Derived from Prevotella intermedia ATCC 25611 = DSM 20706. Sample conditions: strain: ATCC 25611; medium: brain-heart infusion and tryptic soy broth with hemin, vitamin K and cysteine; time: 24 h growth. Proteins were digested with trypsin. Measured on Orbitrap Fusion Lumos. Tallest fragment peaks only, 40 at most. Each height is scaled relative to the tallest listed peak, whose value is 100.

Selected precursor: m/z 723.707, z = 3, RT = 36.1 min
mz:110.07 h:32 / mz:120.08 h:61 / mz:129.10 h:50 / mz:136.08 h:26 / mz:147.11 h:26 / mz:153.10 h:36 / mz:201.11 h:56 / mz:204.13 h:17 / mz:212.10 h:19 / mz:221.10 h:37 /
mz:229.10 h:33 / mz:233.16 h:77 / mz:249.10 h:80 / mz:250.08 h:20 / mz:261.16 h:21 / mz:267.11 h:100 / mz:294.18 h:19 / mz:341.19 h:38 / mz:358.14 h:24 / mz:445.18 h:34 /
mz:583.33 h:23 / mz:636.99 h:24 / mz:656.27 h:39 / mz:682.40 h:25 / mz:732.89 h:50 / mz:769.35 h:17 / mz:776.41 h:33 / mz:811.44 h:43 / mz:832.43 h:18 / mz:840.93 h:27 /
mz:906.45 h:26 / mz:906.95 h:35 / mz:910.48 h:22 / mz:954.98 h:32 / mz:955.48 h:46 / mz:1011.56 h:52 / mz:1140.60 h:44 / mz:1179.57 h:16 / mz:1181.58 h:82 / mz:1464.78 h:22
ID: IFPMESPNIESIEVNKHGK (99%)
Molecular formula: C96H153N25O30S | Explained intensity: 68% | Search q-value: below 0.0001 | Taxon: Prevotella intermedia | Observed mass: 2168.099 Da | Order not fixed by the main ion series: I1-F2, P7-I9, S11-I12, N15-K16
Fragment ions: 110.07 (H immonium), 120.08 (F immonium), 129.10 (y1-H2O+), 147.11 (y1+), 201.11 (internal PM-CO), 204.13 (y2+), 212.10 (internal PN), 229.10 (internal PM), 233.16 (a2+), 261.16 (b2+), 341.19 (y3+), 358.14 (internal PME), 445.18 (internal PMES), 583.33 (y5+), 636.99 (y17+++), 656.27 (internal PMESPN), 682.40 (y6+), 732.89 (y13++), 776.41 (y14++), 811.44 (y7+), 840.93 (y15++), 906.45 (y16++), 906.95 (y16++ 13C), 954.98 (y17++), 955.48 (y17++ 13C), 1011.56 (y9+), 1140.60 (y10+), 1464.78 (y13+)